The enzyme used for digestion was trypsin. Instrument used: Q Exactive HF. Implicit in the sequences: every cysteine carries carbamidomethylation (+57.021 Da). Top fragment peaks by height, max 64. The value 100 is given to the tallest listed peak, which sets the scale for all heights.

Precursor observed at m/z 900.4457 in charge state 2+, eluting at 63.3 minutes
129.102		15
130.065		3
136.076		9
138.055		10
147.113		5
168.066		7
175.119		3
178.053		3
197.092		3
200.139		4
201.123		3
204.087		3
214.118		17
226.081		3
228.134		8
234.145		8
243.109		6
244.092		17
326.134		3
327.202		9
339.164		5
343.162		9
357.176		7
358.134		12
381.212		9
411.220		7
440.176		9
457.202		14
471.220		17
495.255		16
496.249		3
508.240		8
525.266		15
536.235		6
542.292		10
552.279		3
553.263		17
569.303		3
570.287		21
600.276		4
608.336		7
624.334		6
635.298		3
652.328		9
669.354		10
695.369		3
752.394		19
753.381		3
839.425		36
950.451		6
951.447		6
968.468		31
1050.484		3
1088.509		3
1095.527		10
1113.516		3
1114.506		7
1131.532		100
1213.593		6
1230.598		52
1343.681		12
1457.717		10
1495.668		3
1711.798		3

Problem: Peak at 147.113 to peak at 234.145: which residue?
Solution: Gap 87.032: serine (S), residue mass 87.032.

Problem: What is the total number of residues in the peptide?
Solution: Length: 16 residues.

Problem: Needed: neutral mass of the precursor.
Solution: The calculation (m/z − 1.00728) × 2 returns 1798.877 Da.

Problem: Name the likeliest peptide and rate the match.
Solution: VNQ[Deamidated]NLVYESGSLNFSK (98%)

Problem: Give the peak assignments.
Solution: y1-H2O (129.102); imm Y (136.076); y1 (147.113); b2-NH3 (197.092); int NL-CO (200.139); int SL (201.123); b2 (214.118); int NL (228.134); y2 (234.145); int NQ[Deamidated] (244.092); b3-NH3 (326.134); int NLV (327.202); b3 (343.162); int Q[Deamidated]NL (357.176); int NQ[Deamidated]N (358.134); y3 (381.212); b4-NH3 (440.176); b4 (457.202); int NQ[Deamidated]NL (471.220); y4 (495.255); a5 (542.292); b5-H2O (552.279); b5-NH3 (553.263); b5 (570.287); y5 (608.336); b6-NH3 (652.328); b6 (669.354); y6 (695.369); y7 (752.394); y8 (839.425); y9-H2O (950.451); y9-NH3 (951.447); y9 (968.468); y10-H2O (1113.516); y10-NH3 (1114.506); y10 (1131.532); y11 (1230.598); y12 (1343.681); y13 (1457.717)